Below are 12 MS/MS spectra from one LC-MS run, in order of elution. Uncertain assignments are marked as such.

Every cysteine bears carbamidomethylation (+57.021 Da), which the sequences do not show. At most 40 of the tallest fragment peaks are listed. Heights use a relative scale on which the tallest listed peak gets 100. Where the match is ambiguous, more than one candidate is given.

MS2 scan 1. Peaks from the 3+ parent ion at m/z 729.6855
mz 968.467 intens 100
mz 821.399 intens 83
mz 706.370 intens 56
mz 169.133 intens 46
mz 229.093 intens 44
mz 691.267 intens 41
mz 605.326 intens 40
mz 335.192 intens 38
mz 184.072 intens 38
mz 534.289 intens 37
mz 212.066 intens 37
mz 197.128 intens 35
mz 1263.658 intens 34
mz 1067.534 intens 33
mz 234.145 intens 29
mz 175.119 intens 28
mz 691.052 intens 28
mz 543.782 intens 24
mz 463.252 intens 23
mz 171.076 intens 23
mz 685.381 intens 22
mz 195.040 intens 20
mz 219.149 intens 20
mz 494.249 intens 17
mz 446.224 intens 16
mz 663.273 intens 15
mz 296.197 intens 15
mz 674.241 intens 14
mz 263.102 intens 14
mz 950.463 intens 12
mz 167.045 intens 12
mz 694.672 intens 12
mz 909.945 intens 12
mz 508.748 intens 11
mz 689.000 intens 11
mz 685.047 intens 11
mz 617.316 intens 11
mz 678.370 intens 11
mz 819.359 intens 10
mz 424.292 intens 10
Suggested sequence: unassigned
Precursor neutral mass: 2186.035 Da

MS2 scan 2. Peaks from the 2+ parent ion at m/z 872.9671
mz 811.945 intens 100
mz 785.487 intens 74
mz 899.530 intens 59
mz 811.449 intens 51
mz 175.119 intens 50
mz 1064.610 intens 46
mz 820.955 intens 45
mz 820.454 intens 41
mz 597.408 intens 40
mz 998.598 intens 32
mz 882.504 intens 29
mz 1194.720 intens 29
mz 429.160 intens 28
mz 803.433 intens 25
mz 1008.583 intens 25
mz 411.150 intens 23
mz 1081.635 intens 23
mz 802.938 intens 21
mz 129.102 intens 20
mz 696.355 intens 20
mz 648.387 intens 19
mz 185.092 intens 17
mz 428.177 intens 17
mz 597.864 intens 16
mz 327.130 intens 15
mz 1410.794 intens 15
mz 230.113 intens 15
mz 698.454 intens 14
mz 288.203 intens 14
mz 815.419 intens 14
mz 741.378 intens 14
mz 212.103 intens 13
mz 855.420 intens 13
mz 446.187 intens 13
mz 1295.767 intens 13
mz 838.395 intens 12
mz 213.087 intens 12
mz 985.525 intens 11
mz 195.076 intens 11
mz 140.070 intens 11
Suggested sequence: unassigned
Precursor neutral mass: 1743.920 Da

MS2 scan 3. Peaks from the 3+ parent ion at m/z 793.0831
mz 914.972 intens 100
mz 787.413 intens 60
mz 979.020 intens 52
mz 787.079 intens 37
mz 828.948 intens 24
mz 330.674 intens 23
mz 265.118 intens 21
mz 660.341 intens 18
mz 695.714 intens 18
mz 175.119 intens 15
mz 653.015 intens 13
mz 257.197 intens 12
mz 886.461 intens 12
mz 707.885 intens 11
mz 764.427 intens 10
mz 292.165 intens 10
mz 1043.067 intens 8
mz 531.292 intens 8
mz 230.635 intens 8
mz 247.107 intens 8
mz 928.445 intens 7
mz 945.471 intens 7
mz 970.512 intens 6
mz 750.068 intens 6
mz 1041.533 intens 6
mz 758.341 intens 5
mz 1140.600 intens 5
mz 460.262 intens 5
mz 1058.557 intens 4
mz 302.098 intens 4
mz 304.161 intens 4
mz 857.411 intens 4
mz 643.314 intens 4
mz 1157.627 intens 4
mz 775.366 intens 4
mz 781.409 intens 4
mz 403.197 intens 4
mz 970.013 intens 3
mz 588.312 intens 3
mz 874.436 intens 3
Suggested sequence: unidentified
Precursor neutral mass: 2376.227 Da

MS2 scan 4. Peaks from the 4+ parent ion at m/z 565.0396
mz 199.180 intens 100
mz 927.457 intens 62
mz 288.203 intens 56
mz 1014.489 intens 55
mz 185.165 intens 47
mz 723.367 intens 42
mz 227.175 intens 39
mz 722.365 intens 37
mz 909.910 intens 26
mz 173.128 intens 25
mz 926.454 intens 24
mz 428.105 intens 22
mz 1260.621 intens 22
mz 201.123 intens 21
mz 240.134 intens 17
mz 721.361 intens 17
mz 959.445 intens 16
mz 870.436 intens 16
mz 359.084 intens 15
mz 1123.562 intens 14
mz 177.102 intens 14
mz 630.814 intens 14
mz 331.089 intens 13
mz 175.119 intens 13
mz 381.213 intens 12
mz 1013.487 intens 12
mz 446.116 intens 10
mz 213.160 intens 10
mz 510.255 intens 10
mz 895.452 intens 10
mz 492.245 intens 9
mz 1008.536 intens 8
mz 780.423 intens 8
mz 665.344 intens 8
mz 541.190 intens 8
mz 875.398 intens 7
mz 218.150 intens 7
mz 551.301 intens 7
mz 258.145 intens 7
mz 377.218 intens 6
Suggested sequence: no peptide assigned
Precursor neutral mass: 2256.129 Da

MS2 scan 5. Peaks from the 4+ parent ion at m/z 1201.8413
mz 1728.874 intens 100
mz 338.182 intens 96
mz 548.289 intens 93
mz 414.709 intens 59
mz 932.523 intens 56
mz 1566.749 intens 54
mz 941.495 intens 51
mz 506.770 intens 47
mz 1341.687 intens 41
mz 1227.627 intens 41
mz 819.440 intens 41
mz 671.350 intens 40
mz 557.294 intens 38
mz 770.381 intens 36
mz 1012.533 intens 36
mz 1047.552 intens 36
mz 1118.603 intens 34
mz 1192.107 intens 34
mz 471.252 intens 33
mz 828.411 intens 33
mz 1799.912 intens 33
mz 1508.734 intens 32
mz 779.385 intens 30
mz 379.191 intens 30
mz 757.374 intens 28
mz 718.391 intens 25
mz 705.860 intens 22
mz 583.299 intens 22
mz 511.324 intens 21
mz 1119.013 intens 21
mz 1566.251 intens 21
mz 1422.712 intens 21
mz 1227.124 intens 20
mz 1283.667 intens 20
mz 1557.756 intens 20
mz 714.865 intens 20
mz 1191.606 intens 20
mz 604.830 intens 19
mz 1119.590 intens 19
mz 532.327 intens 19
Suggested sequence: unassigned
Precursor neutral mass: 4803.336 Da

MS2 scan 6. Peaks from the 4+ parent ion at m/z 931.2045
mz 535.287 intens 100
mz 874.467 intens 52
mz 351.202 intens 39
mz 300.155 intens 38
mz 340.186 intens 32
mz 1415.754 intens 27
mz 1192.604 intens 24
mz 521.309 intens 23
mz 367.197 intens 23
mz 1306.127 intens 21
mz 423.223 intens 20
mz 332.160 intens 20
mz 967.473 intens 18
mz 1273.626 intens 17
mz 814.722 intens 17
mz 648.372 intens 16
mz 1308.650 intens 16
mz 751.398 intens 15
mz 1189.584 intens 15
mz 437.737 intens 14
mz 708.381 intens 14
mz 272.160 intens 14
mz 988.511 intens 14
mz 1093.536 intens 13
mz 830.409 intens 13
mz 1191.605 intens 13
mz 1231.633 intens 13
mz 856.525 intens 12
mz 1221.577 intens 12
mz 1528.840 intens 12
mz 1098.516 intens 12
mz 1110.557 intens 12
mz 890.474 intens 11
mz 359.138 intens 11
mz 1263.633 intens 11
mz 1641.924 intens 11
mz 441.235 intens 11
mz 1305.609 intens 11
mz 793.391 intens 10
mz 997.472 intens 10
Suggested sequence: unidentified
Precursor neutral mass: 3720.789 Da
Part of the spectrum fits: GELFGPNGPQLPAPNM[+15.9949]LMM[+15.9949]DRIPLMSETEGLFGK (4+, m/z 930.70): 300.16 b3 | 351.20 y3 | 521.31 y5 | 751.40 y7 | 967.47 y9 | 997.47 b10 | 1098.52 y10 | 1110.56 b11 | 1308.65 y12

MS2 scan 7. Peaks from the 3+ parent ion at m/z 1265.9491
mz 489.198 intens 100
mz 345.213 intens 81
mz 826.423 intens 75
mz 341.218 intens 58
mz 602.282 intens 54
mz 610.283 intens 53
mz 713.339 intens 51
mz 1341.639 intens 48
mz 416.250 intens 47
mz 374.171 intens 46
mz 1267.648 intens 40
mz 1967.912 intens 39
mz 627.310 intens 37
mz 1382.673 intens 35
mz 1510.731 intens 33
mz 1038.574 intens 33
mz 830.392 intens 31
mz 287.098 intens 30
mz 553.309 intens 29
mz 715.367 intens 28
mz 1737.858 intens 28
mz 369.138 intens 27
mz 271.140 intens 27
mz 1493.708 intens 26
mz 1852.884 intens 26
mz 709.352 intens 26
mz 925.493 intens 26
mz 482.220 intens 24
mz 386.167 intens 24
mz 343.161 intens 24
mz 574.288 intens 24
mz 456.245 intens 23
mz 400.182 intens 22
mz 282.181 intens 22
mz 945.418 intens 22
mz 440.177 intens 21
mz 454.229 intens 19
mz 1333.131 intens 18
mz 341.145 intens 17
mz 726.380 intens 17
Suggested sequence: no reliable match
Precursor neutral mass: 3794.825 Da

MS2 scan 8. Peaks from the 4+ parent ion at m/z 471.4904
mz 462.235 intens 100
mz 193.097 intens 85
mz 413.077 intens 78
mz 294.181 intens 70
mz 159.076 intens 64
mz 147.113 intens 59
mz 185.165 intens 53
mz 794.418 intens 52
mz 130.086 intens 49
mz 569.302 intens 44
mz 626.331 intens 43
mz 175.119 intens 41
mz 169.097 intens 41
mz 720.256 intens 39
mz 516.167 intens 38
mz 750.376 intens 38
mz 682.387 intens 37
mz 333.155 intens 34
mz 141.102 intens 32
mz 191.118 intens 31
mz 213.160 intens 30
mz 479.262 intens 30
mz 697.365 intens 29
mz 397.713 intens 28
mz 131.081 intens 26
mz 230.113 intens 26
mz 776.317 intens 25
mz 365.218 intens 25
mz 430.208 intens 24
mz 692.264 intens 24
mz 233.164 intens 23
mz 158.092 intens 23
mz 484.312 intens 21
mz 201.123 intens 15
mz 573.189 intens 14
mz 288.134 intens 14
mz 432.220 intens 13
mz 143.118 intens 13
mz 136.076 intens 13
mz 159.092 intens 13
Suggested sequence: unknown
Precursor neutral mass: 1881.932 Da

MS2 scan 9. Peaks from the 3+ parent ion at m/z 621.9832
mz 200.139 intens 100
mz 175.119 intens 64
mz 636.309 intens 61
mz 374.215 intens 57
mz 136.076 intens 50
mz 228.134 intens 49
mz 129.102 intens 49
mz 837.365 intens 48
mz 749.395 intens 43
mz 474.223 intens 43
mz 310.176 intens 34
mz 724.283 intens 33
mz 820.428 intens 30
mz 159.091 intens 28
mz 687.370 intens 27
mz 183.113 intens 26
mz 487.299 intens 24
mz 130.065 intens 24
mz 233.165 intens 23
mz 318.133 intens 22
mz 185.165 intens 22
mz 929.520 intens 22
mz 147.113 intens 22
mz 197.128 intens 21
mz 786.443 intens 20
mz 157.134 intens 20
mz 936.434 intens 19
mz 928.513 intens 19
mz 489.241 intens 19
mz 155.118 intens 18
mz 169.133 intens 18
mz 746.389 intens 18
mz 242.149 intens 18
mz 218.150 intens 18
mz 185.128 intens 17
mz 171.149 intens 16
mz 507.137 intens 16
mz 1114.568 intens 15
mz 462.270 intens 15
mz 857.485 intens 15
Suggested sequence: unidentified
Precursor neutral mass: 1862.928 Da
Part of the spectrum fits: FPLSELLQIAIFDAQR (3+, m/z 621.01): 175.12 y1 | 374.22 y3 | 489.24 y4 | 636.31 y5 | 687.37 b6 | 749.40 y6 | 820.43 y7 | 928.51 b8

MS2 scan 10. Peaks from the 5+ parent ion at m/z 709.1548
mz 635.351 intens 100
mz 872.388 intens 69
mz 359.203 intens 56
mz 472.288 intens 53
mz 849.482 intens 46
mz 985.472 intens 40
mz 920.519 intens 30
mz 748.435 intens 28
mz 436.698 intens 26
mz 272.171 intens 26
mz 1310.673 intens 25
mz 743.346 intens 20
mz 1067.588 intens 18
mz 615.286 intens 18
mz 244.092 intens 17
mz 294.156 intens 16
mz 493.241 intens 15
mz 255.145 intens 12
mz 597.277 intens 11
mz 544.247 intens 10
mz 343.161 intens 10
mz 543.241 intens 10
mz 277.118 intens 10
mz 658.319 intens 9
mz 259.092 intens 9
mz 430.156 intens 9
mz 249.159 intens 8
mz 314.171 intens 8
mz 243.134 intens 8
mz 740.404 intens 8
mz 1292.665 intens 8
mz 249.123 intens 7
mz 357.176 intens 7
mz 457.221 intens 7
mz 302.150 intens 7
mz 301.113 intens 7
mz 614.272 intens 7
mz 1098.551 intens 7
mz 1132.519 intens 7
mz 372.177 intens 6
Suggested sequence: no confident match
Precursor neutral mass: 3540.738 Da

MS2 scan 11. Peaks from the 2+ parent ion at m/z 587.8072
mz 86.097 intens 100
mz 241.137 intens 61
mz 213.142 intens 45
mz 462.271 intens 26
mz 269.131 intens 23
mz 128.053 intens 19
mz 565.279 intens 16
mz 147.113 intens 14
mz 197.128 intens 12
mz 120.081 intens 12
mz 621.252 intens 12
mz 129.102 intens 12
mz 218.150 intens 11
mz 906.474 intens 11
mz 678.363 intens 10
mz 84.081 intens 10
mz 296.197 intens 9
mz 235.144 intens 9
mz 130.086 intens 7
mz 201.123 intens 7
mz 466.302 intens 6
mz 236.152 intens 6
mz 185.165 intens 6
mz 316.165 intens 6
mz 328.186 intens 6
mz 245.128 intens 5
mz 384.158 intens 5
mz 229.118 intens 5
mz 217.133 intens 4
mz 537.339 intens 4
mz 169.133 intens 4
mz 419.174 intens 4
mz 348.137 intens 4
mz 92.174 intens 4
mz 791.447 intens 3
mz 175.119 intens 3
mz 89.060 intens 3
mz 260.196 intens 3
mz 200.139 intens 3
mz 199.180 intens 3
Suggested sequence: no peptide assigned
Precursor neutral mass: 1173.600 Da

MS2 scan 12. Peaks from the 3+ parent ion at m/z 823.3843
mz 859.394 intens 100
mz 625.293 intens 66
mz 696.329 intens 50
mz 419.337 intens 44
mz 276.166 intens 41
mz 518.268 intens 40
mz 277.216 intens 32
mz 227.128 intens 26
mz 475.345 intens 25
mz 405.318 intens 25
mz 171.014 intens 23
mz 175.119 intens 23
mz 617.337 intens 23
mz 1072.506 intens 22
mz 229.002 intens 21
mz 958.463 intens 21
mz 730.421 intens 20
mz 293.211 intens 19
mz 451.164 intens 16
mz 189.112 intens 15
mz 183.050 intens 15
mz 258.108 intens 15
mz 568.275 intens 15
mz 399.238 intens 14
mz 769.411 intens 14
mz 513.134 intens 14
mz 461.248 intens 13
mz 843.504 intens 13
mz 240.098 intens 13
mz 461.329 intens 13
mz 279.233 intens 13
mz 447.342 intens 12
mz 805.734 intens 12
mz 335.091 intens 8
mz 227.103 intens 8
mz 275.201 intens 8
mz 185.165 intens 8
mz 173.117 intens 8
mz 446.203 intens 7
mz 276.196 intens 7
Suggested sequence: no peptide assigned
Precursor neutral mass: 2467.131 Da

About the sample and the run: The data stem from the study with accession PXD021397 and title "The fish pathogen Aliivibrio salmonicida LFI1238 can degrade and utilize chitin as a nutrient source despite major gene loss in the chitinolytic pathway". The sample was obtained from Aliivibrio salmonicida LFI1238. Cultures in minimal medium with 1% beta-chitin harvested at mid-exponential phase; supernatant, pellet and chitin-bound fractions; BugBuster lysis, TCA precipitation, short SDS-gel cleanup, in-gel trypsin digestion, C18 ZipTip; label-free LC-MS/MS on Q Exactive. Conditions of this sample: strain: LFI1238; medium: minimal medium with 1% beta-chitin as sole carbon source; time: mid-exponential phase. The digest was prepared with trypsin. Instrument used: Q Exactive. Fragmentation used: HCD.